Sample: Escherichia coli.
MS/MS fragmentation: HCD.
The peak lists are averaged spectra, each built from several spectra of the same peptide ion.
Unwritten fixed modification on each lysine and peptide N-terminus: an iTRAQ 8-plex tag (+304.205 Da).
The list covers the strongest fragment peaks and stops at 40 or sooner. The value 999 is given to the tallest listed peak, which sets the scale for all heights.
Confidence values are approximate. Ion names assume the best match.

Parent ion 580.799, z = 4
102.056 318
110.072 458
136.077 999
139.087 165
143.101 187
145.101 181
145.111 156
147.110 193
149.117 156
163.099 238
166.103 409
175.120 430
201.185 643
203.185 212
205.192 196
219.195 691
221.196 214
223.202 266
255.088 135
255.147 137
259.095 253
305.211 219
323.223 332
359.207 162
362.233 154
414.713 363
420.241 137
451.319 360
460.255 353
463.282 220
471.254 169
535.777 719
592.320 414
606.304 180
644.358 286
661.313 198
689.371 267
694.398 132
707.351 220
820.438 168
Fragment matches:
175.12,y1
359.21,y3
460.26,y4
414.71,b4^2
471.25,b5^2
535.78,b6^2
592.32,b7^2
255.15,y2-17
102.06,immonium E
110.07,immonium H
136.08,immonium Y
305.21,intact tag
Top hit: QEEHIELIASENYTSPR - fairly confident, 90%
Elemental formula: C93[13C]7H158N27[15N]O35 | Monoisotopic mass: 2319.1650 Da | Species: Escherichia coli